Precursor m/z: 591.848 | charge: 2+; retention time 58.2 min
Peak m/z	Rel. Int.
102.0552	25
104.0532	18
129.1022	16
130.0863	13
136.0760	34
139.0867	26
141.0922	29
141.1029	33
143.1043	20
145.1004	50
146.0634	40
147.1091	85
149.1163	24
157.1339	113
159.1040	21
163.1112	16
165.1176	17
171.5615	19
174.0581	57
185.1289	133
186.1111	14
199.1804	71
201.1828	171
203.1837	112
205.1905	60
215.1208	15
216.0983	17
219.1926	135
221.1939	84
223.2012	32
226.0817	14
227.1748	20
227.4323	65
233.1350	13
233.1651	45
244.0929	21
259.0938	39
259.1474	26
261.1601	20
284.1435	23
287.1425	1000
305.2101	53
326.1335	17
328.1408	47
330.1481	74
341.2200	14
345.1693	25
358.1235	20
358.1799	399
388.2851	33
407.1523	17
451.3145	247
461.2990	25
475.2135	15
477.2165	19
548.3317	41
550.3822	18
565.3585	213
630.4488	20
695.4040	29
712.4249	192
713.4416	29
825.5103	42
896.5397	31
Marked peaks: 451.31 y1 +K(itraq8) | 565.36 y2 +N | 712.42 y3 +F | 825.51 y4 +L | 896.54 y5 +A | 174.06 b1 +(ac)-M | 287.14 b2 +I | 358.18 b3 +A | 548.33 y2-NH3 | 695.40 y3-NH3 | 146.06 a1 | 259.15 a2 | 157.13 IA-CO internal | 185.13 IA internal | 233.17 LF-CO internal | 261.16 LF internal | 104.05 immonium M | 305.21 cleaved tag
Putative IDs:
- (ac)-MIALFNK(itraq8) 99%
Mods: acetylation on the N-terminus and an iTRAQ 8-plex tag on K7
Chemical formula: C48[13C]7H91N12[15N]O13S
Monoisotopic mass: 1181.6785 Da
Share of listed intensity explained: 61%
Cleavages seen: 6 of 6
Protein match: ARF like GTPase 8A (ARL8A, A0A452DPE1)
Position in protein: 1-7
Taxon: Capra hircus
Measured neutral mass: 1181.681 Da
Order not shown by the fragments: none

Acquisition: The sample comes from Capra hircus. Sample conditions: strain: Anhui white goat; material: ovary; itraq mix: prepubertal and pubertal ovaries. Digestion was done with trypsin. The instrument used was Q Exactive HF.